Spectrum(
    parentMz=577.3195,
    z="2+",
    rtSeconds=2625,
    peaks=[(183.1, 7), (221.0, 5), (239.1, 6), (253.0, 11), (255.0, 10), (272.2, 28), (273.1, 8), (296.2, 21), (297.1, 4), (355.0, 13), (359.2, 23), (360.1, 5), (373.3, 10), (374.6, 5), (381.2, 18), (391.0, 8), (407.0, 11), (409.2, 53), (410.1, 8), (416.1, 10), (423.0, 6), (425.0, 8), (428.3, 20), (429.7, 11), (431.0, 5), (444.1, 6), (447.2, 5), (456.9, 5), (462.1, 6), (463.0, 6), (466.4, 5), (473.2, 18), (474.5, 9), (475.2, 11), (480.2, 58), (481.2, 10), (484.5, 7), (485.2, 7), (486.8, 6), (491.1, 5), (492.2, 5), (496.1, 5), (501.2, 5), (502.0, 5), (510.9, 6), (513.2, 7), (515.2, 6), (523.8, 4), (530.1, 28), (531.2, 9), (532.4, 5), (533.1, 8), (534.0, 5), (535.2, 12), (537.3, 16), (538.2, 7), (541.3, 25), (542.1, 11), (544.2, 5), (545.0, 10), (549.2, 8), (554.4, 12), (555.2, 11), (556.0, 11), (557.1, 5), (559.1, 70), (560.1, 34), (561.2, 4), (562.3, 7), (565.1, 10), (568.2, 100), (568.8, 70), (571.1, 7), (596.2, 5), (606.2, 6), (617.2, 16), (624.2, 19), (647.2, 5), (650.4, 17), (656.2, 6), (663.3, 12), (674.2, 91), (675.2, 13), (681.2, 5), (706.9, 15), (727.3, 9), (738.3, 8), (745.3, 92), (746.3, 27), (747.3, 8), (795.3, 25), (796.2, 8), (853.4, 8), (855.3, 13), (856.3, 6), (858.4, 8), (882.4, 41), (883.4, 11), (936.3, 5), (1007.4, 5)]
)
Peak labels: y2 = 272.2, y3 = 359.2, y4 = 416.1, y5 = 473.2, y6 = 530.1, y7 = 617.2, y8 = 674.2, y9 = 745.3, y9^2 = 373.3, y10 = 858.4, y10^2 = 429.7, b2 = 183.1, b3 = 296.2, b4 = 409.2, b5 = 480.2, b6 = 537.3, b7 = 624.2, b9 = 738.3, b10 = 795.3, b11 = 882.4, y6-NH3 = 513.2, y8-H2O = 656.2, y9-H2O = 727.3, b7-H2O = 606.2, b8-H2O = 663.3, a4 = 381.2, p-H2O^2 = 568.2, y3 13C = 360.1, b4 13C = 410.1, b5 13C = 481.2, y6 13C = 531.2, b6 13C = 538.2, y8 13C = 675.2, y9 13C = 746.3, b10 13C = 796.2, b11 13C = 883.4
Best match: [+26.0157]-VGLIAGSGGGSPR, 90%
PTMs: an acetaldehyde adduct on the N-terminus; Calculated mass: 1152.6251 Da; Backbone bonds with an ion: 10 of 12; Protein: 3-oxoacyl-[acyl-carrier-protein] synthase 1 (fabB, P0A953); Residues: 99-111; Observed mass: 1152.624 Da; Residues the ladder does not order: V1-G2, P12-R13

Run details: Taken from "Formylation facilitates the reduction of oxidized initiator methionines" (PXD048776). Taxonomy: Escherichia coli. Sample details: method: C18 nanoLC, Orbitrap Fusion Lumos, positive mode, DDA CID. The peptides result from digestion with trypsin. Fragmentation method: CID. Fragment tolerance: 0.5 m/z.